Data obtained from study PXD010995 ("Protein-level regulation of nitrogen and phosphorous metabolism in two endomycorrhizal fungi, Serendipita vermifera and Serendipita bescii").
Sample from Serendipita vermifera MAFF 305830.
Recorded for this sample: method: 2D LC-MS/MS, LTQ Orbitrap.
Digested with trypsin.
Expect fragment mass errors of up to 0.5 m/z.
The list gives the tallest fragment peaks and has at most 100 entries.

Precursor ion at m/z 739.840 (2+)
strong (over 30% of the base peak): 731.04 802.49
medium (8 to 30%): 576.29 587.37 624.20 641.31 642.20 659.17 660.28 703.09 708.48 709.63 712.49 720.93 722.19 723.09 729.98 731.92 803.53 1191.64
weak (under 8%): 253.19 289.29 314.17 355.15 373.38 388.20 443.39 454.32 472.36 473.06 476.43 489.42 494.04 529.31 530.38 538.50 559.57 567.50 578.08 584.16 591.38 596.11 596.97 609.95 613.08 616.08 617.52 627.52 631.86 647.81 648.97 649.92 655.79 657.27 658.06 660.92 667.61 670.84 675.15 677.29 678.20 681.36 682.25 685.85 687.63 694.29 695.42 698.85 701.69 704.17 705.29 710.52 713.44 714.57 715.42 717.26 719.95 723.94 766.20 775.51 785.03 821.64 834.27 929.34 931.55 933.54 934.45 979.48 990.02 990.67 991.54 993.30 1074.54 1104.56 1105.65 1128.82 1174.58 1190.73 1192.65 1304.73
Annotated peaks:
y2: 289.29
y3: 388.20
y5: 576.29
y7: 802.49
y8: 933.54
y10: 1104.56
y11: 1191.64
b6: 677.29
y11-NH3: 1174.58
y11-H2O++: 587.37
b5-NH3: 529.31
b6-H2O: 659.17
b10-NH3: 1074.54
p-H2O++: 731.04
y7 isotope: 803.53
y11 isotope: 1192.65
Match: WTSNGMPESTVNR (prob. 0.99)
Elemental formula: C61H95N19O22S
Calculated mass: 1477.6620 Da
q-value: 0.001
Taxon: Serendipita vermifera
Order not shown by the fragments: W1-T2, N4-G5, P7-E8, S9-T10, N12-R13